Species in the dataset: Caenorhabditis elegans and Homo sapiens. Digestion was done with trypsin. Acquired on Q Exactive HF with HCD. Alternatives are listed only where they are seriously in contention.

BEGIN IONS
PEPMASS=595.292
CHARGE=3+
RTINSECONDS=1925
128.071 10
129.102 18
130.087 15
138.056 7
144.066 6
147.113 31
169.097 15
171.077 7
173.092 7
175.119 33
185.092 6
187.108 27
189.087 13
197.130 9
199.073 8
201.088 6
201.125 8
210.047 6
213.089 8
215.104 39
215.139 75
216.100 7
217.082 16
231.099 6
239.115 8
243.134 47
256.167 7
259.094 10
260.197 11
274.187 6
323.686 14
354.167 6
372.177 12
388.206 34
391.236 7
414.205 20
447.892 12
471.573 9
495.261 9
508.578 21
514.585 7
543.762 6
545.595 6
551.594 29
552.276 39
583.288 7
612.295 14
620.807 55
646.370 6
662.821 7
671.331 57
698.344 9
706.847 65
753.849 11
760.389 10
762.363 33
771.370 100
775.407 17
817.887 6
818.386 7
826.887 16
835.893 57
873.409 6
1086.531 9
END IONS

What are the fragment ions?
y1: 175.12
y2: 274.19
y5: 646.37
y5++: 323.69
y6: 775.41
y6++: 388.21
y8++: 495.26
y9++: 552.28
y10++: 620.81
y11++: 671.33
y12++: 706.85
y13++: 771.37
y13+++: 514.59
y14++: 835.89
b2: 243.13
b3: 372.18
y7-NH3: 873.41
y9-NH3++: 543.76
y10-NH3++: 612.30
y11-NH3++: 662.82
y13-H2O++: 762.36
y14-H2O++: 826.89
b3-H2O: 354.17
a2: 215.14
int(AT): 173.09
int(VD-CO): 187.11
int(ES-CO): 189.09
int(ES-H2O): 199.07
int(EA): 201.09
int(VD): 215.10
int(ES): 217.08
int(EE-CO): 231.10
int(TH): 239.12
int(EE): 259.09

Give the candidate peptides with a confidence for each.
LEEATHNVDESERVR
Match confidence: 0.99
Next best: none